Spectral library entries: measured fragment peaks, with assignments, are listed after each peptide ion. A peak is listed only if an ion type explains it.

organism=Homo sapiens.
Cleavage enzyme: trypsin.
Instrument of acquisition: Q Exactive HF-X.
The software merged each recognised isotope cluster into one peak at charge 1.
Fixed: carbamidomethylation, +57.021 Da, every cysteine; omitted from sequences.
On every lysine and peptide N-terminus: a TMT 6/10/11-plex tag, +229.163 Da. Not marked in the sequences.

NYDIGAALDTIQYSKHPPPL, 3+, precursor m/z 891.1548
(326.209 100) [y3]
(230.171 96) [whole tag]
(423.262 59) [y4]
(229.156 49) [y2]
(622.306 47) [b3]
(863.449 37) [b6]
(934.486 33) [b7]
(792.412 29) [b5]
(110.072 23) [imm H]
(195.114 19) [int. PP]
(1162.599 17) [b9]
(735.390 13) [b4]
(1047.570 13) [b8]
(2221.212 13) [a16]
(344.214 12) [b1]
(1263.644 12) [b10]
(2112.146 11) [b15]
(2084.151 10) [a15]
(136.076 9) [imm Y]
(167.118 7) [int. PP-CO]
(2249.201 7) [b16]
(101.071 7) [imm Q]
(507.278 6) [b2]
(745.422 6) [int. YSKH]
(445.300 6) [int. SK]
Estimated confidence: 0.99

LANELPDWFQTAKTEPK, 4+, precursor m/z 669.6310
(159.092 100) [imm W]
(657.379 99) [b4]
(120.081 98) [imm F]
(230.171 84) [whole tag]
(473.330 81) [y2]
(770.464 43) [b5]
(528.336 34) [b3]
(1232.766 33) [y7]
(629.384 30) [a4]
(982.544 28) [b7]
(1360.824 26) [y8]
(376.277 26) [y1]
(1131.718 22) [y6]
(1507.894 21) [y9]
(399.167 20) [int. PDW]
(343.255 20) [b1]
Estimated confidence: 0.99